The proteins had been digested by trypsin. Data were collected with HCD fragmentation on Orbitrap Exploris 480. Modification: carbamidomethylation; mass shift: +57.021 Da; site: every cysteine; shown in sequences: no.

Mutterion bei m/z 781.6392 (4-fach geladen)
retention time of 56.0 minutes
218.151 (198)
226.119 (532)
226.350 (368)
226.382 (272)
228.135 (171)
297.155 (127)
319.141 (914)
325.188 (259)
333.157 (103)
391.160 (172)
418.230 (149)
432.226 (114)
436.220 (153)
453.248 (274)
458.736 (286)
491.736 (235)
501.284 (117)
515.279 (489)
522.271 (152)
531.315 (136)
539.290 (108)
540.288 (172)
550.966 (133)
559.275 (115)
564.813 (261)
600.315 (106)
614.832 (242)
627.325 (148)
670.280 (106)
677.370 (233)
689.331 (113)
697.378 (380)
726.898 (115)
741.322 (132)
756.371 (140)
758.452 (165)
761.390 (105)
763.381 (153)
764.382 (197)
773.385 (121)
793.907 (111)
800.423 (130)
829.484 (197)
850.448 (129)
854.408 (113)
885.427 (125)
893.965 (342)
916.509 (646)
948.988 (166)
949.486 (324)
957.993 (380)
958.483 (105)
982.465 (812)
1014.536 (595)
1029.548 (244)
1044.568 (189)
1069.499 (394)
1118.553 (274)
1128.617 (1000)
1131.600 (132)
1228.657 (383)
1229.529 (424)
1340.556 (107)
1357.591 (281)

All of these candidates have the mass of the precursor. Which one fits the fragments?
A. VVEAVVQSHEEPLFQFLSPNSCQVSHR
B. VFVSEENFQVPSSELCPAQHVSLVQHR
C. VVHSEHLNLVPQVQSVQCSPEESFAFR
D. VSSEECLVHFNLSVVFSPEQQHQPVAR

C fits best. Matching the b and y ions to the spectrum gives 0 for A, 0 for B, 16 for C and 1 for D.

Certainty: 99%
What each peak is: 325.188 = internal VPQ; 453.248 = internal PQVQ; 458.736 = b8++; 491.736 = y8++; 515.279 = b9++; 540.288 = y4+; 564.813 = b10++; 627.325 = y5+; 677.370 = b12++; 689.331 = b6+; 726.898 = b13++; 756.371 = y6+; 982.465 = y8+; 1029.548 = b9+; 1069.499 = y9+; 1128.617 = b10+; 1229.529 = y10+; 1340.556 = y11-NH3+; 1357.591 = y11+